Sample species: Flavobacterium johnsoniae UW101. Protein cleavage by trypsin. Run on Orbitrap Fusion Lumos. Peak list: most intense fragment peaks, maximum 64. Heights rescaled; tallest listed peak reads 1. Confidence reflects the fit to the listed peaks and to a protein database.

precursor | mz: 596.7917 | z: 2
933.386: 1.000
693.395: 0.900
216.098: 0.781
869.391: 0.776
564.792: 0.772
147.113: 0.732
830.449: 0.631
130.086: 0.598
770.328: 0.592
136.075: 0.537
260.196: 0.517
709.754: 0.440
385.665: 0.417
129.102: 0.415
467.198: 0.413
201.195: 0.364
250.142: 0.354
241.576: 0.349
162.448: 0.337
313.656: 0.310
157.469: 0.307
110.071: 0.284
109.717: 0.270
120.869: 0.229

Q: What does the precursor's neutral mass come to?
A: From (m/z − 1.00728) × 2 we get 1191.569 Da.

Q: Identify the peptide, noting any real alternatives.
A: TNM(ox)HGVNYIK (0.99)

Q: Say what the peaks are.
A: 147.113: y1+ | 260.196: y2+ | 693.395: y6+ | 830.449: y7+ | 216.098: b2+ | 770.328: b7+ | 385.665: b7++ | 933.386: b8+ | 467.198: b8++ | 129.102: y1-H2O+ | 130.086: y1-NH3+ | 869.391: b8-CH4SO+ | 564.792: parent-CH4SO++ | 110.071: Imm-H | 136.075: Imm-Y

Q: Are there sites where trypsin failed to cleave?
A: No missed cleavages.